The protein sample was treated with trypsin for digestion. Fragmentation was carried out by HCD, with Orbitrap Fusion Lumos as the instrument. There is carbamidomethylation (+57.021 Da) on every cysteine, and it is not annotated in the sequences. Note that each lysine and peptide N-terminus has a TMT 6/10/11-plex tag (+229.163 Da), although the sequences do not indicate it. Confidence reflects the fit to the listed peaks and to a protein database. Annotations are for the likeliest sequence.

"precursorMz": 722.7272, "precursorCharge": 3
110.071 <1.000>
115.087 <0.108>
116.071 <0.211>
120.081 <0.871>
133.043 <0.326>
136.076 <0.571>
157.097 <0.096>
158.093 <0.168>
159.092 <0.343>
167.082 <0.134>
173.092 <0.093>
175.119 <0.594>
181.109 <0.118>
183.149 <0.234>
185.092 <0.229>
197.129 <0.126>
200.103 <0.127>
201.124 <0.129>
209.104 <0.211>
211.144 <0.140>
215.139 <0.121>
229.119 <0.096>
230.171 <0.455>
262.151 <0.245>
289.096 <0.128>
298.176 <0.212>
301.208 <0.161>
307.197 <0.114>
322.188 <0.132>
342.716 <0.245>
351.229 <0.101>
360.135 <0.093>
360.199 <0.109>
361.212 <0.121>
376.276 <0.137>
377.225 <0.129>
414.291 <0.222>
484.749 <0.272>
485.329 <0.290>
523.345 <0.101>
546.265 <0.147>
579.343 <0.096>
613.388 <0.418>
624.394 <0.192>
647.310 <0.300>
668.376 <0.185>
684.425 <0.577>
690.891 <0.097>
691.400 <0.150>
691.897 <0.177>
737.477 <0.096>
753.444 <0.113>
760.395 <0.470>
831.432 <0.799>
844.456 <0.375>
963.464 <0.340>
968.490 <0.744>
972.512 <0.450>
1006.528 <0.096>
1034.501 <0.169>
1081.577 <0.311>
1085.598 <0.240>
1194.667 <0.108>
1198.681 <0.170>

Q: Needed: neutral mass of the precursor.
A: Applying (m/z − 1.00728) × 3 yields 2165.160 Da.

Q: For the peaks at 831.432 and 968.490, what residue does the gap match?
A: Gap 137.058: histidine (H), residue mass 137.059.

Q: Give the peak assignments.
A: 110.071 [immonium H] | 133.043 [immonium C(cam)] | 158.093 [y1-NH3] | 175.119 [y1] | 181.109 [int. HA-CO] | 197.129 [int. LT-H2O] | 200.103 [int. AQ] | 209.104 [int. HA] | 215.139 [int. LT] | 230.171 [whole tag] | 289.096 [int. CQ] | 301.208 [b1] | 322.188 [int. IHA] | 360.135 [int. QAC] | 360.199 [y3] | 414.291 [b2] | 484.749 [y9++] | 485.329 [b3] | 546.265 [y5] | 613.388 [b4] | 647.310 [y6] | 668.376 [b10++] | 684.425 [b5] | 760.395 [y7] | 831.432 [y8] | 844.456 [b6] | 968.490 [y9] | 972.512 [b7] | 1081.577 [y10] | 1085.598 [b8] | 1194.667 [y11] | 1198.681 [b9]

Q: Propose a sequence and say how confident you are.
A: AIAQACQLIHALTGEANR 0.99

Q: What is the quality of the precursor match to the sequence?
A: The mass error is +0.9 ppm, as the calculated m/z is 722.7265.

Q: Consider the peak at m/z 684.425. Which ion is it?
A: The identity of the m/z 684.425 peak is b5: the first 5 residues (AIAQA), charge 1+.

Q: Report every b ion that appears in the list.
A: b1, b2, b3, b4, b5, b6, b7, b8, b9 and b10.